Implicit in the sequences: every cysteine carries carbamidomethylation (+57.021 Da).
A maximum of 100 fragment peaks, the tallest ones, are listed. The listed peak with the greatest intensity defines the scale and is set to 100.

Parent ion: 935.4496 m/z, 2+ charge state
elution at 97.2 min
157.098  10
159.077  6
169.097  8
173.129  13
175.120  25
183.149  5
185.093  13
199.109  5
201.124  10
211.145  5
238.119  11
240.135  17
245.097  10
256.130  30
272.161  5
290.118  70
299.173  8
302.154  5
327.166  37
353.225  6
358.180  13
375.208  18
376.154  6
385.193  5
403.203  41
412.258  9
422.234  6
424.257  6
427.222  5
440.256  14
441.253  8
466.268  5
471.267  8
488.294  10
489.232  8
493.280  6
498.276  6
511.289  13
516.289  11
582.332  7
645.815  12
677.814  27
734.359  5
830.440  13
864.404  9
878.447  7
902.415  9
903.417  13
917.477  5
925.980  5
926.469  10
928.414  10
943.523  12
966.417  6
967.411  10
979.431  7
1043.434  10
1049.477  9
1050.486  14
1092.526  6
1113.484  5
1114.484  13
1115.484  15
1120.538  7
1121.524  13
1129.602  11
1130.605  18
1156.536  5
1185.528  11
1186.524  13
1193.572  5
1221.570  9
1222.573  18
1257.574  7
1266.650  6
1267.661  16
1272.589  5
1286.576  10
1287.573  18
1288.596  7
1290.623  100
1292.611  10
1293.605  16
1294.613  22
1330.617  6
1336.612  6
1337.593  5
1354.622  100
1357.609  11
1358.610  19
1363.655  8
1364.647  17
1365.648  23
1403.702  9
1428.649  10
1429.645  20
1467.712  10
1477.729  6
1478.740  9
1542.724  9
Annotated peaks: [(159.077, "b2"), (175.120, "y1"), (290.118, "b3"), (302.154, "internal-GML"), (375.208, "a4"), (376.154, "internal-LDM[Oxidation]"), (385.193, "b4-H2O"), (403.203, "b4"), (427.222, "internal-PTLD"), (488.294, "a5"), (498.276, "b5-H2O"), (516.289, "b5"), (645.815, "y11-CH4SO²⁺"), (677.814, "y11²⁺"), (734.359, "y12²⁺"), (928.414, "y7"), (1043.434, "y8"), (1092.526, "y9-CH4SO"), (1156.536, "y9"), (1193.572, "y10-CH4SO"), (1257.574, "y10"), (1290.623, "y11-CH4SO"), (1336.612, "y11-H2O"), (1337.593, "y11-NH3"), (1354.622, "y11"), (1403.702, "y12-CH4SO"), (1467.712, "y12")]
Likeliest peptide: TGMLLPTLDM[Oxidation]TMMKDR
Confidence in the match: toss-up
Alternatives: TGMLLPTLDMTM[Oxidation]MKDR - long shot; TGMLLPTLDMTMM[Oxidation]KDR - long shot
The peaks do not settle the modification site.
Likely interfering peptide: SPAALAATAFGWTGNM[Oxidation]ER, 2+, precursor 933.95. Ions: b2 185.093, b3 256.130, b4 327.166, b5 440.256, b6 511.289, b7 582.332, y8 966.417, y9 1113.484

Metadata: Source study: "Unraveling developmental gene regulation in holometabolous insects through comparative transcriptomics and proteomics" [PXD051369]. The biological source of the sample is Bombyx mori. The sample: material: whole animal; time: pupa, day 3 post-pupation; stage: pupa. Cleavage enzyme: trypsin. Tandem mass spectra were obtained on Orbitrap Exploris 480 by means of HCD fragmentation.